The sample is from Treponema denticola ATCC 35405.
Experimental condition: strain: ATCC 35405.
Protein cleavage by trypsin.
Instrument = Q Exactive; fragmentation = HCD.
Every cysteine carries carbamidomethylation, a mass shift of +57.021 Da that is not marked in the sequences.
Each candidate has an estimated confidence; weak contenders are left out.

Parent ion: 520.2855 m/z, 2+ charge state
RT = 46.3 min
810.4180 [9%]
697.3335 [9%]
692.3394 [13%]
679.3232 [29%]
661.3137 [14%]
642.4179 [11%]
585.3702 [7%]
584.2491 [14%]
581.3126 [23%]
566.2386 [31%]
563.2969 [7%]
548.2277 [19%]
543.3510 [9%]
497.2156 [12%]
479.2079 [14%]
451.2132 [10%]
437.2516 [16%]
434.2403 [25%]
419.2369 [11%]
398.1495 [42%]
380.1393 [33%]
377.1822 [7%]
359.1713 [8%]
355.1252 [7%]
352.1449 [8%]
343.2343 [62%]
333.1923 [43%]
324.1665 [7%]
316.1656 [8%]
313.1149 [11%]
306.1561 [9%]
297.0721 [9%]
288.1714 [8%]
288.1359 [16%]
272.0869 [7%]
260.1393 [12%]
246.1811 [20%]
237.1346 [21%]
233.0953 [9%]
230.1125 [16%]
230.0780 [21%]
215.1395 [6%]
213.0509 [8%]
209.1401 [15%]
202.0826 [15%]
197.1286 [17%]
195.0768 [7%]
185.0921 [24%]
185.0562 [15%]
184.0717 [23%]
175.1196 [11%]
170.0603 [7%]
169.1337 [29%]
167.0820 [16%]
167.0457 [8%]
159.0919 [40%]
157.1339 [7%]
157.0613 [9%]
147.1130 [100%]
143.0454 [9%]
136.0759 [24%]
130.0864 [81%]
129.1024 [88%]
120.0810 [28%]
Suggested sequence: EMHVSIPVK
Confidence: 0.99
Modified residues: none; Elemental formula: C46H78N12O13S; Calculated mass: 1038.5532 Da; Matched intensity: 48%; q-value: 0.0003; Measured neutral mass: 1038.556 Da
Identified fragments:
  129.1024 y1-H2O
  130.0864 y1-NH3
  147.1130 y1
  233.0953 a2
  246.1811 y2
  306.1561 internal HVS-H2O
  324.1665 internal HVS
  343.2343 y3
  380.1393 b3-H2O
  398.1495 b3
  437.2516 internal HVSI
  479.2079 b4-H2O
  497.2156 b4
  543.3510 y5
  566.2386 b5-H2O
  584.2491 b5
  642.4179 y6
  679.3232 b6-H2O
  697.3335 b6